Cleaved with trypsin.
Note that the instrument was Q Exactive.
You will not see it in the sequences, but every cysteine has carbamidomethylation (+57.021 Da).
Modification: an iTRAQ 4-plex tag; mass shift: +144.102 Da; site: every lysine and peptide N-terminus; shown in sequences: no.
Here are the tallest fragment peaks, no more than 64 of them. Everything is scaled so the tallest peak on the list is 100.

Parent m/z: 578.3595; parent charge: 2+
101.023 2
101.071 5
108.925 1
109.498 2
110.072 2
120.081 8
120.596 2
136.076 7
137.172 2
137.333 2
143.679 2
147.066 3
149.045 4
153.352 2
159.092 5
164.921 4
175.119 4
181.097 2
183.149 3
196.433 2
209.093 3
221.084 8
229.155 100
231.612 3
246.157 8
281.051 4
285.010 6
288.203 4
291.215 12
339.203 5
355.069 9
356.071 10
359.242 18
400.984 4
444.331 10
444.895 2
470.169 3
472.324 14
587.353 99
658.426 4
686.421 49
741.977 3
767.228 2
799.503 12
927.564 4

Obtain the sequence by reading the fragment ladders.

The precursor's neutral mass is 1154.704 Da, given m/z 578.3595 and charge 2+.

b ions read from the N-terminal end; the starting point is a proton (1.007):
b1 246.157: +245.150 = T with the terminal +144.10
b2 359.242: +113.085 = L/I
b3 472.324: +113.082 = L/I
b4 587.353: +115.029 = D
b5 686.421: +99.068 = V
b6 799.503: +113.082 = L/I
b7 927.564: +128.061 = Q
From the last b ion to the whole peptide (MH+ - H2O): 210.14 = a gap consistent with L/I + P

Partial sequence: TLLDVLQ[gap 210.14]. L = Leu or Ile.

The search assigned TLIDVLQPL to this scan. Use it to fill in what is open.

210.14 = PL (calculated 210.137)
Peptide mass: 1154.703 Da (calculated).

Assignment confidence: confident
Peak labels: 229.155: y2+, 587.353: b4+, 686.421: b5+, 359.242: b2+, 472.324: b3+, 799.503: b6+, 444.331: a3+, 246.157: b1+, 339.203: y3-H2O+, 101.071: immonium Q, 927.564: b7+, 658.426: a5+